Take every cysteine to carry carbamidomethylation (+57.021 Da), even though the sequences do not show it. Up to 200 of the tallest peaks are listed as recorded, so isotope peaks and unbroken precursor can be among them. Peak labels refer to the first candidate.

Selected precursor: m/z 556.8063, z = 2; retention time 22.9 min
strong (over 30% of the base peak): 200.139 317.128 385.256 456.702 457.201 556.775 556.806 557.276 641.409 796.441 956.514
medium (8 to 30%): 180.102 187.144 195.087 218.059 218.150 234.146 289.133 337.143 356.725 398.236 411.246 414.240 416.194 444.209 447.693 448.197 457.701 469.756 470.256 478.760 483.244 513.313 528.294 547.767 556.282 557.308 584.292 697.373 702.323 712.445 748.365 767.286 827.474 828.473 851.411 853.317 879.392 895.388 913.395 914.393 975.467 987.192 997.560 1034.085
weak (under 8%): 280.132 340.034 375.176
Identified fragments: y3 = 385.256, y4 = 513.313, y5 = 641.409, y6 = 712.445, y6^2 = 356.725, y7 = 827.474, y7^2 = 414.240, y8 = 956.514, y8^2 = 478.760, y9^2 = 528.294, b9^2 = 469.756, prec^2 = 556.806, int EDAK = 444.209, b9^2 13C = 470.256, prec^2 13C = 557.308, y7 13C = 828.473
Peptide candidates: {"GVEDAKQPLR": "very high, 99%"}
Modified residues: none
Molecular formula: C47H81N15O16
Calculated mass: 1111.5986 Da
Precursor error: -0.5 ppm
Matched intensity: 31%
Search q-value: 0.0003
Protein's organism: Chaetomium thermophilum
Observed mass: 1111.598 Da
Order not fixed by the main ion series: P8-L9

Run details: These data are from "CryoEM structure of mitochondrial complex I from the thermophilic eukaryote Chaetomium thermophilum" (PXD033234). The origin of the sample is Thermochaetoides thermophila. Conditions of this sample: material: purified mitochondrial complex I. The sample was digested using trypsin. Fragment spectra were generated by HCD and measured on Orbitrap Fusion Lumos.